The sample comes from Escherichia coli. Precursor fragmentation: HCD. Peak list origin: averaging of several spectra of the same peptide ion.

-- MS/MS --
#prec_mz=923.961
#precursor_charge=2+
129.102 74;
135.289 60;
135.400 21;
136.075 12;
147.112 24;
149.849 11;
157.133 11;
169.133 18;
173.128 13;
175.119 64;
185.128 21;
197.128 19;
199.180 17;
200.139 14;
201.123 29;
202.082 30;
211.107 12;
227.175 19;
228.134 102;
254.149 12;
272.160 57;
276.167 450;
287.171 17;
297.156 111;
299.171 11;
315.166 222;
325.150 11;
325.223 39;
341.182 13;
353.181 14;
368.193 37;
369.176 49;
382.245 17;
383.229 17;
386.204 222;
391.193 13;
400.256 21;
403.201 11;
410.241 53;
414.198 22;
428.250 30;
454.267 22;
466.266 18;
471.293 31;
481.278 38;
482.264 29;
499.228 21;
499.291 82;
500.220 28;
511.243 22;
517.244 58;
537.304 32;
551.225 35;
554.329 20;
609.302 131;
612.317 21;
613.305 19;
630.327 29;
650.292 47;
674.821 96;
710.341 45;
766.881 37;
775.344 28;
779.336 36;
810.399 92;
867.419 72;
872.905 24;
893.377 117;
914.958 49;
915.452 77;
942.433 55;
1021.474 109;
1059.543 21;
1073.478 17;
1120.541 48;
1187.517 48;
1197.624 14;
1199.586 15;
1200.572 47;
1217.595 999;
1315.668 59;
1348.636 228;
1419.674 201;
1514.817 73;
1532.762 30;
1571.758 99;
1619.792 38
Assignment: INSLAMPVKNEVC[+57.0215]DTR
Conf.: 99%
PTMs: carbamidomethylation on C13
Backbone bonds with an ion: 15 of 15
Peak assignments:
mz,ion
1217.60,y10
276.17,y2
1348.64,y11
315.17,b3
386.20,internal NSLA
1419.67,y12
609.30,y10++
893.38,y7
297.16,b3-H2O
1021.47,y8
228.13,b2
1571.76,b14
674.82,y11++
810.40,y14++
499.29,b5
915.45,precursor-NH3++
867.42,y15++
175.12,y1
272.16,internal SLA
410.24,b4-H2O
914.96,precursor-H2O++
1120.54,y9
650.29,y5
1200.57,y10-NH3
710.34,y12++
325.22,internal PVK
1619.79,y14
481.28,b5-H2O
766.88,y13++
779.34,y6
551.23,y4
471.29,a5
202.08,internal NS
428.25,b4
1532.76,y13
201.12,internal SL
630.33,b6
482.26,b5-NH3
511.24,y8++
612.32,b6-H2O
185.13,internal LA
400.26,a4
613.31,b6-NH3
197.13,internal PV
169.13,internal PV-CO
287.17,a3
1199.59,y10-H2O
200.14,a2
1197.62,b11
391.19,y3
173.13,internal SL-CO
211.11,b2-NH3
254.15,internal SLA-H2O
157.13,internal LA-CO
403.20,internal SLAM